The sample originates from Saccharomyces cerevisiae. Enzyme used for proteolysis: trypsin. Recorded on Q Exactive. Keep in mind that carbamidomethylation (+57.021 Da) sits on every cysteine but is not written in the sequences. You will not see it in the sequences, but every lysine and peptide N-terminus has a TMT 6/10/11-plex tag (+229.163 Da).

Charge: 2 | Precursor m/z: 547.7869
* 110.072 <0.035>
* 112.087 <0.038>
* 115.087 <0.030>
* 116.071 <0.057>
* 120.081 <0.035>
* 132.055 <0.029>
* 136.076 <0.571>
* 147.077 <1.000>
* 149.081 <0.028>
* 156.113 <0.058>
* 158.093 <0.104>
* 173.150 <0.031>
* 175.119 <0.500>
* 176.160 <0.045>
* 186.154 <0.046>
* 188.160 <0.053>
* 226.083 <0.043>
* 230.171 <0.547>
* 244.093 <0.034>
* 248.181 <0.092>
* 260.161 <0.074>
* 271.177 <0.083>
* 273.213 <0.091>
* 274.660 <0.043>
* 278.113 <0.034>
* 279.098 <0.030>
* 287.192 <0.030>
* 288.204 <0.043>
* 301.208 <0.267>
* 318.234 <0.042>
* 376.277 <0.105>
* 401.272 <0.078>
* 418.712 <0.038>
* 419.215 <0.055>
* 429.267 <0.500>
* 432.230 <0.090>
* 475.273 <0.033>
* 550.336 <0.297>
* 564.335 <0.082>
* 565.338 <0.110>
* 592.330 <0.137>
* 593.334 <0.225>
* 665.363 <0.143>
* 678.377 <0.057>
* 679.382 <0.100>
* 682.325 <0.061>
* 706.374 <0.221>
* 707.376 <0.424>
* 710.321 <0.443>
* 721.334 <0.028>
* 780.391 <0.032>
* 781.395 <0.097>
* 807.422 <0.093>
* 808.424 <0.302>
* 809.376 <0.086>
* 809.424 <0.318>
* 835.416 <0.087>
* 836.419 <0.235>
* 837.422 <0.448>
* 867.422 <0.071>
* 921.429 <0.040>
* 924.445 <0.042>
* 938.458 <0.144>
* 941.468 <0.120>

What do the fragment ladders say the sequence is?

For precursor m/z 547.7869 and charge 2+: neutral mass 1093.559 Da.

b ions, from the N-terminus, starting at a proton (1.007):
b1 301.208: +300.201 = A with the terminal +229.16
b2 429.267: +128.059 = Q
b3 592.330: +163.063 = Y
b4 706.374: +114.044 = N
b5 835.416: +129.042 = E
Subtracting water and the last b ion from MH+: 241.14 = a gap that may be L/I + Q (this step gives no order)

So far the sequence reads AQYNE[241.14], with masses in place of the unread parts.

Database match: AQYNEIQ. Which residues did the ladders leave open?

241.14: IQ, 241.143 by calculation
Its calculated mass is 1093.561 Da, and the precursor gives 1093.559.

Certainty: 95%
Fragment annotation: immonium Y at 136.08, y1 at 147.08, intact tag at 230.17, y2 at 260.16, a1 at 273.21, b1 at 301.21, a2 at 401.27, b2 at 429.27, a3 at 564.34, b3 at 592.33, a4 at 678.38, b4 at 706.37, a5 at 807.42, b5 at 835.42